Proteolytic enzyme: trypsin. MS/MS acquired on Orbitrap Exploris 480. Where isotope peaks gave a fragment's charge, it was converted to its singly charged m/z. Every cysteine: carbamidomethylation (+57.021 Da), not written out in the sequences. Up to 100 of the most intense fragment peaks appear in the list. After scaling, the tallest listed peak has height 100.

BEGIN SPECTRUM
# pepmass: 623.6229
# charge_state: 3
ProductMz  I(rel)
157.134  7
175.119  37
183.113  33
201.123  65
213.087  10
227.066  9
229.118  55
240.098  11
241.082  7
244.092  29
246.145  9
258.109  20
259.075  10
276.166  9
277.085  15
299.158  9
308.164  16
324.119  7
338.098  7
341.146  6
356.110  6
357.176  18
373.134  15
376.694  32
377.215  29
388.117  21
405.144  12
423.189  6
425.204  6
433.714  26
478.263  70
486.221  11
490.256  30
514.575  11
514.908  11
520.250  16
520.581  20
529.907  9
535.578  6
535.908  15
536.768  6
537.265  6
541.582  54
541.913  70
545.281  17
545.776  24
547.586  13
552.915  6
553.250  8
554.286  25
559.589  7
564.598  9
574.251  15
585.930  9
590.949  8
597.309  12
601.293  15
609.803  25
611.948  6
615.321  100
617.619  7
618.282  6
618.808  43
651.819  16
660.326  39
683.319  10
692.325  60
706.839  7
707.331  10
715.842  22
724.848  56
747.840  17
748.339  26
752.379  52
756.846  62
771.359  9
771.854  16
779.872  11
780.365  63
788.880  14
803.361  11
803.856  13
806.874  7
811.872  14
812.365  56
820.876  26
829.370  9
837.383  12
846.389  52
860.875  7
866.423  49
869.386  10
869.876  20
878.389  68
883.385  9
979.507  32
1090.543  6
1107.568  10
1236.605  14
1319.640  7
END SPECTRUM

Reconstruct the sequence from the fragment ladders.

For the precursor at m/z 623.6229 in charge state 3+, the neutral mass is 1867.847 Da.

For the y series, read from the C-terminus and start from water plus a proton (19.018):
y1 175.119: +156.101 = R
y2 276.166: +101.047 = T
y3 377.215: +101.049 = T
y4 478.263: +101.048 = T
y5 615.321: +137.058 = H
y6 752.379: +137.058 = H
y7 866.423: +114.044 = N
y8 979.507: +113.084 = L/I
y9 1107.568: +128.061 = Q
y10 1236.605: +129.037 = E
Going from the last y ion to the whole peptide (MH+): 632.25 = a gap, not read here

b series, N-terminal residue first, counted from a proton (1.007):
b2 229.118: +228.111 = perhaps D + L/I, or E + V, or M + P (order unknown)
b3 357.176: +128.058 = Q
b4 486.221: +129.045 = E

Given the precursor mass, the b ion at 486.221 and the y ion at 1236.605 break bonds that are 147.04 apart: M(+15.99)

That gives {228.111}QEM(ox)EQLNHHTTTR; these steps do not settle the rest. Mass does not tell L from I, so L stands for either.

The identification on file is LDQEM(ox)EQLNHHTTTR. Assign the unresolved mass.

Gap 228.111 -> LD (228.111)
Calculated mass 1867.848 Da; observed 1867.847 Da.

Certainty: 99%
What each peak is: {"y5": 615.321, "y4": 478.263, "y14++": 878.389, "a2": 201.123, "y12++": 756.846, "y11++": 692.325, "y12-CH4SO++": 724.848, "y13-NH3++": 812.365, "b2": 229.118, "y6": 752.379, "y14-CH4SO++": 846.389, "y7": 866.423, "y10++": 618.808, "y11-CH4SO++": 660.326, "y1": 175.119, "y6++": 376.694, "y8": 979.507, "y8++": 490.256, "int. DQ": 244.092, "y3": 377.215, "y13++": 820.876, "y7++": 433.714, "y12-NH3++": 748.339, "y10-H2O++": 609.803, "y9++": 554.286, "y9-NH3++": 545.776, "y14-NH3++": 869.876, "int. QE": 258.109, "b3": 357.176, "y12-H2O++": 747.840, "y9-H2O++": 545.281, "y5++": 308.164, "int. DQE": 373.134, "int. EM(ox)": 277.085, "y13-H2O++": 811.872, "y10": 1236.605, "y13-CH4SO++": 788.880, "y13+++": 547.586, "int. QEM(ox)": 405.144, "y5-H2O": 597.309, "int. QE-H2O": 240.098, "b4": 486.221, "y14-H2O++": 869.386, "y11-H2O++": 683.319, "y9": 1107.568, "int. EM(ox)-H2O": 259.075, "y2": 276.166, "y14+++": 585.930, "y5-H2O++": 299.158, "y11-CH4SO": 1319.640, "parent-H2O+++": 617.619, "y9-NH3": 1090.543, "y7-NH3++": 425.204}